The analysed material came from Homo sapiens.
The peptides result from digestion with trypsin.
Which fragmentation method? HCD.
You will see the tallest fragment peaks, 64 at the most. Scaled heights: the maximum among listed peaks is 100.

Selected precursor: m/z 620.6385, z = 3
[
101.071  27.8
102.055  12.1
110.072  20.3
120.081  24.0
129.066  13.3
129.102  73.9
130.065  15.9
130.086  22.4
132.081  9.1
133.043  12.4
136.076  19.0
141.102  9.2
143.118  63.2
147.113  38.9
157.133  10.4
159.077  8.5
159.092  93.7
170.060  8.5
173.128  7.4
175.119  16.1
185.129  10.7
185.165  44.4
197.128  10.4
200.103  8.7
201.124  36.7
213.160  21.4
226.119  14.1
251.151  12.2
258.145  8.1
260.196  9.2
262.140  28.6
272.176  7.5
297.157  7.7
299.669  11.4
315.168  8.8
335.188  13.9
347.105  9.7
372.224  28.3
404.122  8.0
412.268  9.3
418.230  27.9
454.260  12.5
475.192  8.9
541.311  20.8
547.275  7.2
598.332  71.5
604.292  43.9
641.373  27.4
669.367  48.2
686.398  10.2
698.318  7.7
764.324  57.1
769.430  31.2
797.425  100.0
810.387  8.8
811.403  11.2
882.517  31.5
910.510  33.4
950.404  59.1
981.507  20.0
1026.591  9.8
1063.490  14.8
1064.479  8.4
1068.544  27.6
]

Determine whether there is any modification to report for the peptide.
Yes: carbamidomethylation on C11.

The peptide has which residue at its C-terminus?
K = lysine.

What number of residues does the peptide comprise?
It has 17 residues.

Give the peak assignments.
y1 +K	147.113
y2 +D	262.140
y4 +GV	418.230
y5 +E	547.275
y6 +G	604.292
y7 +C(cam)	764.324
y8 +W	950.404
y9 +I	1063.490
b4	412.268
b5 +E	541.311
b6 +G	598.332
b6(2+)	299.669
b7 +A	669.367
b7(2+)	335.188
b8 +Q	797.425
b9 +I	910.510
y1-H2O	129.102
y1-NH3	130.086
a7	641.373
a8	769.430
a9	882.517
GA internal	129.066
AL-CO internal	157.133
AL internal	185.129
AQ internal	200.103
C(cam)GE internal	347.105
C(cam)GEG internal	404.122
immonium Q	101.071
immonium E	102.055
immonium C(cam)	133.043
immonium W	159.092

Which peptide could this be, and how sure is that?
1. RALAEGAQIWC(cam)GEGVDK - 0.99

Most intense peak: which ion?
The ion at m/z 797.425 is b8, corresponding to the first 8 residues (RALAEGAQ), charge 1+.